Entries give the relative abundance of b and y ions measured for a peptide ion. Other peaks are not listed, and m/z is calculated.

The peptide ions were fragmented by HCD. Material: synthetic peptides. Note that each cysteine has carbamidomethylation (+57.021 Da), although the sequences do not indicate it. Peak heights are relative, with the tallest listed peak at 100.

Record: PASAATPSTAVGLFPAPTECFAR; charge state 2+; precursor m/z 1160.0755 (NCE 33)
169.097	18	b2
175.119	6	y1
256.129	32	b3
327.166	25	b4
398.203	33	b5
499.251	25	b6
553.255	8	y4
596.304	5	b7
784.384	4	b9
880.398	24	y7
951.435	5	y8
954.489	4	b11
1048.488	100	y9
1195.556	38	y10
1308.641	8	y11
1365.662	57	y12
1464.730	25	y13
1535.767	16	y14
1636.815	6	y15
1723.847	6	y16
1820.900	57	y17
1921.948	6	y18

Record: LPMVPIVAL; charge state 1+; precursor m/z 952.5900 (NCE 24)
211.144	6	b2
342.185	5	b3
441.253	30	b4
512.344	100	y5
538.306	6	b5
611.413	17	y6
651.390	22	b6
750.458	47	b7
821.495	51	b8
839.506	32	y8

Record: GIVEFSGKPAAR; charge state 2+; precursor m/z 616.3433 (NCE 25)
171.113	22	b2
175.119	8	y1
270.181	33	b3
317.193	2	y3
399.224	23	b4
414.246	45	y4
417.235	28	y8(2+)
481.756	44	y9(2+)
531.291	100	y10(2+)
542.341	8	y5
546.292	12	b5
587.833	3	y11(2+)
599.362	38	y6
633.324	9	b6
686.394	74	y7
690.346	4	b7
818.441	7	b8
833.463	74	y8
962.505	55	y9
1057.568	5	b11
1061.574	20	y10

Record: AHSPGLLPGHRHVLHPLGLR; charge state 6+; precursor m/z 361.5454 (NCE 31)
175.119	23	y1
209.103	65	b2
278.184	46	y5(2+)
288.203	3	y2
296.135	61	b3
345.224	43	y3
346.714	10	y6(2+)
445.602	3	y11(3+)
450.210	23	b5
458.309	37	y4
464.609	15	y12(3+)
491.613	6	b14(3+)
496.960	54	y13(3+)
521.319	4	y9(2+)
555.361	100	y5
563.294	8	b6
692.420	13	y6
696.410	8	y12(2+)
744.937	3	y13(2+)
805.504	5	y7

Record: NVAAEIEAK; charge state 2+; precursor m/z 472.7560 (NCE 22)
147.113	1	y1
214.119	37	b2
218.150	2	y2
285.156	7	b3
330.682	1	y6(2+)
347.193	1	y3
356.193	1	b4
366.200	1	y7(2+)
415.735	3	y8(2+)
460.277	3	y4
485.235	1	b5
589.319	4	y5
598.320	1	b6
660.356	18	y6
727.362	1	b7
731.393	100	y7
798.399	1	b8
830.462	1	y8

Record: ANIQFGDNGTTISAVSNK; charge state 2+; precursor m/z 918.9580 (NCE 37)
147.113	8	y1
186.087	100	b2
261.156	13	y2
299.171	26	b3
348.188	39	y3
427.230	4	b4
447.256	16	y4
518.293	12	y5
574.298	1	b5
605.325	36	y6
718.409	9	y7
819.457	8	y8
920.505	3	y9
977.526	7	y10
1091.569	5	y11
1206.596	2	y12
1263.618	9	y13
1410.686	7	y14
1538.745	1	y15

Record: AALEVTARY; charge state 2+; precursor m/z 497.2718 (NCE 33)
143.081	18	b2
182.081	20	y1
255.637	2	y4(2+)
256.166	17	b3
338.182	3	y2
385.208	8	b4
409.219	13	y3
426.235	2	y7(2+)
510.267	57	y4
585.324	2	b6
609.336	100	y5
738.378	100	y6
812.462	3	b8
851.462	35	y7
922.499	6	y8

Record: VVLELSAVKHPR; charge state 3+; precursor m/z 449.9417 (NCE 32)
175.119	13	y1
199.144	51	b2
205.119	1	y3(2+)
269.166	1	y4(2+)
272.172	53	y2
312.228	2	b3
318.701	5	y5(2+)
354.219	12	y6(2+)
397.735	50	y7(2+)
409.231	61	y3
441.271	1	b4
454.277	72	y8(2+)
518.799	49	y9(2+)
537.326	59	y4
575.341	99	y10(2+)
624.875	19	y11(2+)
636.394	45	y5
707.431	41	y6
794.463	100	y7
907.547	59	y8
1036.590	18	y9

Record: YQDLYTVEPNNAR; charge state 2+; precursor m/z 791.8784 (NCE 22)
246.156	3	y2
292.129	46	b2
360.199	2	y3
407.156	51	b3
474.242	2	y4
520.240	41	b4
532.262	1	y9(2+)
571.295	88	y5
588.804	1	y10(2+)
646.318	1	y11(2+)
683.304	33	b5
700.337	96	y6
710.347	4	y12(2+)
784.351	13	b6
799.406	45	y7
883.420	16	b7
900.453	100	y8
1012.462	14	b8
1063.517	71	y9
1176.601	13	y10
1291.628	46	y11
1337.601	1	b11
1408.638	1	b12

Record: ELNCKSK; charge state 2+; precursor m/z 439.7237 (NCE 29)
147.113	100	y1
234.145	47	y2
243.134	7	b2
318.660	25	y5(2+)
362.240	10	y3
375.202	7	y6(2+)
522.270	37	y4
636.313	92	y5
732.334	8	b6

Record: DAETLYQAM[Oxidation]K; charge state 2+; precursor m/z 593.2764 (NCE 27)
147.113	20	y1
187.071	75	b2
294.148	16	y2
316.114	38	b3
328.657	2	y5(2+)
365.185	32	y3
385.199	2	y6(2+)
417.162	29	b4
435.723	4	y7(2+)
493.244	33	y4
500.244	6	y8(2+)
530.246	9	b5
656.307	100	y5
693.309	5	b6
769.391	39	y6
870.439	61	y7
892.405	3	b8
999.482	19	y8

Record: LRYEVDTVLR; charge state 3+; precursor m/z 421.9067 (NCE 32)
175.119	33	y1
194.139	1	y3(2+)
244.663	1	y4(2+)
270.192	20	b2
281.653	8	b4(2+)
288.203	52	y2
387.271	35	y3
416.232	4	y7(2+)
433.256	10	b3
439.224	1	b7(2+)
488.319	51	y4
562.298	100	b4
603.346	47	y5
661.367	13	b5
702.414	4	y6
776.394	21	b6
877.441	3	b7